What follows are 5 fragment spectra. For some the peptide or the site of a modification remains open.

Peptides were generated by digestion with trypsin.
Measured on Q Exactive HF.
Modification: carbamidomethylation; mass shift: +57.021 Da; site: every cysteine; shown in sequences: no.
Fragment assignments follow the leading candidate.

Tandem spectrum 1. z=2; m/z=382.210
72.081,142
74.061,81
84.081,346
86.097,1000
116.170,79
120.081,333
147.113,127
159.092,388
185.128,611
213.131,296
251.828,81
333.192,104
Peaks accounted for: none made
Potential peptides: none found

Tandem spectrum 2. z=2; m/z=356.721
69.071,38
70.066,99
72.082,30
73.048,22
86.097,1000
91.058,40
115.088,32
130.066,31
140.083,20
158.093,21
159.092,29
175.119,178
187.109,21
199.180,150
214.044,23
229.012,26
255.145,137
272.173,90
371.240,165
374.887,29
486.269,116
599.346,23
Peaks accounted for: none made
Potential peptides: unidentified

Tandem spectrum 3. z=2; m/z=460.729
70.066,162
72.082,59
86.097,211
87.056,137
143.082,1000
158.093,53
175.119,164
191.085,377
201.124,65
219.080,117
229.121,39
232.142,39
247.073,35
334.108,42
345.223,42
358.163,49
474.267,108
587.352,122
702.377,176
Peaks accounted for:
  191.085 a2
  86.097 immonium L/I
  702.377 y6
  175.119 y1
  219.080 b2
  474.267 y4
  72.082 immonium V
  158.093 y1-17
  229.121 y4-17^2
Potential peptides:
1. M[Oxidation]AVEAIDR	fair

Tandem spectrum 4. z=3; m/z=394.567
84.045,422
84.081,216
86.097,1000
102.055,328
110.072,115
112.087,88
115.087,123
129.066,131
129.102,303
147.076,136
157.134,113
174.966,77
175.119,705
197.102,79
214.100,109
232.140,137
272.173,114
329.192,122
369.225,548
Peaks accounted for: none made
Potential peptides: no confident match

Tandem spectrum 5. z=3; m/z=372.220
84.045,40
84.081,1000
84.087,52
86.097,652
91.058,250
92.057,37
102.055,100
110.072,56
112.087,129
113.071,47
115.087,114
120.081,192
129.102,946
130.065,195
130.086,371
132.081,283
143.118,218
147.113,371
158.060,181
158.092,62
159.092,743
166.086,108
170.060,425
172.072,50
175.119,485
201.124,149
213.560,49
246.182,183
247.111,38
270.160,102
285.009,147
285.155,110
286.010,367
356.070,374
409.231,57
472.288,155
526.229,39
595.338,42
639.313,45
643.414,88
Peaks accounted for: none made
Potential peptides: unidentified